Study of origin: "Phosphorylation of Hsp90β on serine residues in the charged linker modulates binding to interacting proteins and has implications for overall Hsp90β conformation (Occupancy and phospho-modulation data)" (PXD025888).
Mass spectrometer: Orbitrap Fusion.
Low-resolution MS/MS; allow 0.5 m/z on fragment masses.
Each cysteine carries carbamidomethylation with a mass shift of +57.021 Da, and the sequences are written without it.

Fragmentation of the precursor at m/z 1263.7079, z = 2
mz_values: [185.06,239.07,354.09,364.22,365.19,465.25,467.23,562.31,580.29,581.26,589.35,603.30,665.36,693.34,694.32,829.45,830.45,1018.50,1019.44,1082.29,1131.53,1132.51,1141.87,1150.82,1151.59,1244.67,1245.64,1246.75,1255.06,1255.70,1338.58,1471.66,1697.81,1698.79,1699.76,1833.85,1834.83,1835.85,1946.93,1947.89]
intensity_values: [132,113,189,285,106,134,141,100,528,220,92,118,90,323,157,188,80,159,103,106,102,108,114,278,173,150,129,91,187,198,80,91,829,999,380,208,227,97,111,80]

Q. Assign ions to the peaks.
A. 185.06 y(1) | 589.35 y(4) | 1018.50 y(8) | 1131.53 y(9) | 1244.67 y(10) | 1471.66 y(12) | 1697.81 y(14) | 1833.85 y(15) | 1946.93 y(16) | 1082.29 y(18)^2+ | 1150.82 y(19)^2+ | 364.22 b(3) | 465.25 b(4) | 580.29 b(5) | 693.34 b(6) | 829.45 b(7) | 562.31 b(5)-H2O | 665.36 a(6) | 581.26 b(5) isotope | 694.32 b(6) isotope | 830.45 b(7) isotope | 1019.44 y(8) isotope | 1245.64 y(10) isotope | 1698.79 y(14) isotope | 1834.83 y(15) isotope | 1947.89 y(16) isotope

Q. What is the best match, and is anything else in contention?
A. IIHTDIK[+8.0142]PENILLSVNEQYIR[+10.0083], probability 0.99

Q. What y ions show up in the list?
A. y1, y4, y8, y9, y10, y12, y14, y15, y16, y18 and y19.

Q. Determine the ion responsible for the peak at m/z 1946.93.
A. The ion at m/z 1946.93 is y(16), corresponding to the last 16 residues (IKPENILLSVNEQYIR), charge 1+.

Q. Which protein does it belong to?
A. SRSF protein kinase 1 (SRPK1, Q96SB4), residues 209 to 229.

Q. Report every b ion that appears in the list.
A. b3, b4, b5, b6 and b7.